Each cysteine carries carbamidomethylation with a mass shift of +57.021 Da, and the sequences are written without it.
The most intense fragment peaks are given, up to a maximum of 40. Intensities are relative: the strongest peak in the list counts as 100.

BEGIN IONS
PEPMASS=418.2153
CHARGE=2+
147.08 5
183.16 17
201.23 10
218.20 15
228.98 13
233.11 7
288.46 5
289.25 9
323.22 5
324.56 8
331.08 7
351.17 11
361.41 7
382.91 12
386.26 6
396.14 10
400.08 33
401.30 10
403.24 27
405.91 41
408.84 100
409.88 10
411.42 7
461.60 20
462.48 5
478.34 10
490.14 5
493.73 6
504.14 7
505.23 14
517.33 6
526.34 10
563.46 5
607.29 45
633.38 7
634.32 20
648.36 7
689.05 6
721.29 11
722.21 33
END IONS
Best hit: LDEM(ox)LAK, probability 0.99
Mods: oxidation on M4; Chemical formula: C35H62N8O13S; Source protein: Adenylate kinase 3 (ADK-A, Q08479); Protein's organism: Oryza sativa; Order not shown by the fragments: none
Labelled peaks: 147.08 (y1) | 201.23 (a2 or y2-NH3) | 218.20 (y2) | 228.98 (b2) | 331.08 (y3) | 408.84 (parent-H2O^2+) | 478.34 (y4) | 505.23 (b4) | 607.29 (y5) | 722.21 (y6)

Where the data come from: This one is from Oryza sativa. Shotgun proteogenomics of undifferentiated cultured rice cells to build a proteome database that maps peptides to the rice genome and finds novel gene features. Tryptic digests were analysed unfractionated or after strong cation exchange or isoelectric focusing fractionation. Sample details: material: undifferentiated cultured cells; extract: tryptic digest; fraction: SCX fraction 2. Enzyme used for proteolysis: trypsin. Measurements were performed with LTQ Orbitrap as the instrument. Fragment tolerance: 0.5 m/z.